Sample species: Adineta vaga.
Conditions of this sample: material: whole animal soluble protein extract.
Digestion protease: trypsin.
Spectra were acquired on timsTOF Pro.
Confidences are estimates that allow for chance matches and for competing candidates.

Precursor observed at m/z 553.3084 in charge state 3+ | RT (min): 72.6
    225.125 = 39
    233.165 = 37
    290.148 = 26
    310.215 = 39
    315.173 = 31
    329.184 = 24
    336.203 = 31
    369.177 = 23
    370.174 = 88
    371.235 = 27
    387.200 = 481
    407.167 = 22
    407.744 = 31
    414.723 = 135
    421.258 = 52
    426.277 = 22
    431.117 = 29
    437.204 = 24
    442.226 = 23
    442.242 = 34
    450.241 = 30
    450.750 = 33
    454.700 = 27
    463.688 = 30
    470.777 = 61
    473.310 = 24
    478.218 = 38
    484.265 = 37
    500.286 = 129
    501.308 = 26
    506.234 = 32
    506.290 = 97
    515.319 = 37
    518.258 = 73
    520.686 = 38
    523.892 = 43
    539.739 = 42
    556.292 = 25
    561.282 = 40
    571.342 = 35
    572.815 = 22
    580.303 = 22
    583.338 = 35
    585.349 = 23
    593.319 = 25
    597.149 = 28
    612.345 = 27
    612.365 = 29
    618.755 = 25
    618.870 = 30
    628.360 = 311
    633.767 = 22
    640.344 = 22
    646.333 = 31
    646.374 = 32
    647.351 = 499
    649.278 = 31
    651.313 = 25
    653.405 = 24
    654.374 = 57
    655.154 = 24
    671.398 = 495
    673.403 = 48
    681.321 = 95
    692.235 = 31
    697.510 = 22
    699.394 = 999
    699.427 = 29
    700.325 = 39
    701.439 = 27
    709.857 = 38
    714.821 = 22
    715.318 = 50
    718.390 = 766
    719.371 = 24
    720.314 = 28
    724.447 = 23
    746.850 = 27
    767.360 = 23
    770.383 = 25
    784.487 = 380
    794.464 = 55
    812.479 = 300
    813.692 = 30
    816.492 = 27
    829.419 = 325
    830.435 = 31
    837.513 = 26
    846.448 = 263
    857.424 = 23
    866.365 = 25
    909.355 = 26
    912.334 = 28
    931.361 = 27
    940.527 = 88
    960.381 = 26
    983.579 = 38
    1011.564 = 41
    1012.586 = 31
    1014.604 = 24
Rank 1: RPLFGGAIQAFLPDR
Certainty: firm
Other possibilities: none
Explained intensity: 70% | Bonds covered: 11 of 14 | Residues the ladder does not order: R1-L3, D14-R15
Ions assigned: 290.148 y2, 387.200 y3, 500.286 y4, 647.351 y5, 718.390 y6, 846.448 y7, 572.815 y11 2+, 646.333 y12 2+, 571.342 b5, 628.360 b6, 699.394 b7, 812.479 b8, 940.527 b9, 470.777 b9 2+, 1011.564 b10, 506.290 b10 2+, 370.174 y3-NH3, 315.173 y5-H2O 2+, 829.419 y7-NH3, 414.723 y7-H2O 2+, 794.464 b8-H2O, 671.398 a7, 784.487 a8, 983.579 a10